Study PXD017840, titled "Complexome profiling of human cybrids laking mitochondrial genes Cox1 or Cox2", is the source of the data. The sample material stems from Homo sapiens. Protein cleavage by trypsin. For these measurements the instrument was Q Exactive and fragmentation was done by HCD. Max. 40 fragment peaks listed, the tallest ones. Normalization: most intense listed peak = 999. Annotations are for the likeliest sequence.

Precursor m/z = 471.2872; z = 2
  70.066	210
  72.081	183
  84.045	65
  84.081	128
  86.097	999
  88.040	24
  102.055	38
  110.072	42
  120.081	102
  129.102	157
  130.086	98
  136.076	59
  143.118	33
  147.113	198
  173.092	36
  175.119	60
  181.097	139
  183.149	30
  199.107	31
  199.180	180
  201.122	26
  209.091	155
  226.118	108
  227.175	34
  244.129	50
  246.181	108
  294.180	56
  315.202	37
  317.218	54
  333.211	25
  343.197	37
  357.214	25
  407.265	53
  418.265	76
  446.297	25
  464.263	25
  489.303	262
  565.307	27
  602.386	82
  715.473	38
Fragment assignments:
147.113: y(1)
246.181: y(2)
317.218: y(3)
418.265: y(4)
489.303: y(5)
602.386: y(6)
715.473: y(7)
129.102: y(1)-H2O
130.086: y(1)-NH3
201.122: y(4)-NH3++
209.091: b(2)-H2O
102.055: a(1)
199.107: a(2)
173.092: AT internal
199.180: LI-CO internal
226.118: ATA-H2O internal
227.175: LI internal
244.129: ATA internal
343.197: ATAV internal
357.214: IATA internal
70.066: immonium P
72.081: immonium V
84.045: immonium E-H2O
84.081: immonium K-NH3
86.097: immonium L/I
Best candidate: EPLIATAVK
Conf.: near certain
Next best: none
Formula: C43H76N10O13; Calculated monoisotopic mass: 940.5593 Da; Error: +0.5 ppm; Bond coverage: 7 of 8; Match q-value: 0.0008